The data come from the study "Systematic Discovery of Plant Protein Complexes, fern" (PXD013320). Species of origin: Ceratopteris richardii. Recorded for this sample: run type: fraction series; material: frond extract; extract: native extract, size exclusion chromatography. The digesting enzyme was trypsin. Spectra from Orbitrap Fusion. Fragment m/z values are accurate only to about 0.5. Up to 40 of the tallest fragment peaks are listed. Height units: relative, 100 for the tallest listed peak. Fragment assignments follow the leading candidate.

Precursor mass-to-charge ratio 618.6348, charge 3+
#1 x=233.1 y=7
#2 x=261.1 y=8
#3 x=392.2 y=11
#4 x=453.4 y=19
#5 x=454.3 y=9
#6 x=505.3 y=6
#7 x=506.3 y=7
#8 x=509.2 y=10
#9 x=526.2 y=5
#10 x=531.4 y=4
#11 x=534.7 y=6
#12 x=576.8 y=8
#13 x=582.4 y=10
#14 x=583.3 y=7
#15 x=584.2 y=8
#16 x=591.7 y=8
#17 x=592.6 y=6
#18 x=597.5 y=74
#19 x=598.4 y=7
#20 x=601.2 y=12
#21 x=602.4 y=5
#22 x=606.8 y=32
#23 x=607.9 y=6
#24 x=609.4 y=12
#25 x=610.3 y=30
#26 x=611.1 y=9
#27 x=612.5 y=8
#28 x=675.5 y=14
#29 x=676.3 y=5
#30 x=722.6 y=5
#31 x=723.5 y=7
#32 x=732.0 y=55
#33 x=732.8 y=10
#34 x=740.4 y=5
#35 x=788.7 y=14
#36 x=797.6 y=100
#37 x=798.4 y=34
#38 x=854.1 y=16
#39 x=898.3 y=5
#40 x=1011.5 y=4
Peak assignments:
* 233.1 = a2
* 261.1 = b2
* 392.2 = b3
* 505.3 = b4
* 509.2 = y5
* 597.5 = y12^2+
* 610.3 = y6
* 675.5 = y13^2+
* 732.0 = y14^2+
* 740.4 = b6-H2O
* 788.7 = y15-H2O^2+ or y15-NH3^2+
* 797.6 = y15^2+
* 854.1 = y16^2+
Shortlist:
  M(+15.99)LMLRPADGNETAGAYK - 90%
Monoisotopic mass: 1852.8812 Da
Intensity explained: 58%
Bonds covered: 7 of 16
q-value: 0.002
From protein: transketolase (KP509_07G039000, A0A8T2UDM8)
Residues: 570-586
Protein's organism: Ceratopteris richardii
Neutral mass: 1852.883 Da
Cleavage: one end was not made by the enzyme
Residues whose order the peaks leave open: P6-E11, A13-K17